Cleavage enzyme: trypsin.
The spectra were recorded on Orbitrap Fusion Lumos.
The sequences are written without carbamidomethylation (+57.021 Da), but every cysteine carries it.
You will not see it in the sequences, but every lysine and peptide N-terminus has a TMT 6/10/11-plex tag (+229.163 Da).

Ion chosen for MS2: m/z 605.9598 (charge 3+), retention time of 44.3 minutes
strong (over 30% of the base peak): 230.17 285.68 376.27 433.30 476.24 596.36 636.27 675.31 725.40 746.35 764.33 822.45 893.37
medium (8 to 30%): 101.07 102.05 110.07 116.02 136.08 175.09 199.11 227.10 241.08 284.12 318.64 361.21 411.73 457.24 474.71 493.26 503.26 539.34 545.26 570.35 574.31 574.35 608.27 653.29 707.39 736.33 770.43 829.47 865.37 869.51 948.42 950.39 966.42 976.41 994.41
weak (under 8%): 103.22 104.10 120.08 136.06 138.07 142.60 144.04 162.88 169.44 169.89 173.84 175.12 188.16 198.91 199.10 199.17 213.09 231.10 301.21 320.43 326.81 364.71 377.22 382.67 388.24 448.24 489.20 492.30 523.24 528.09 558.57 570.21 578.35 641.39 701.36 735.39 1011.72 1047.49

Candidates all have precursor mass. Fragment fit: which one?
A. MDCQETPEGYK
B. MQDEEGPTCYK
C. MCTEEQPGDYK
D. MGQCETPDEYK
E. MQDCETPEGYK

A. Matches (b and y ions) = 12 for A, 3 for B, 3 for C, 3 for D and 10 for E.

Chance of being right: 99%
Ion assignments:
- 101.07: imm Q
- 102.05: imm E
- 136.08: imm Y
- 199.11: internal TP
- 213.09: internal ET-H2O
- 227.10: internal PE
- 230.17: cleaved tag
- 231.10: internal ET
- 284.12: internal PEG
- 361.21: b1
- 376.27: y1
- 411.73: y5²⁺
- 448.24: a2
- 476.24: b2
- 539.34: y2
- 578.35: y3-H2O
- 596.36: y3
- 608.27: a3
- 636.27: b3
- 707.39: y4-H2O
- 725.40: y4
- 736.33: a4
- 764.33: b4
- 822.45: y5
- 865.37: a5
- 893.37: b5
- 966.42: a6
- 976.41: b6-H2O
- 994.41: b6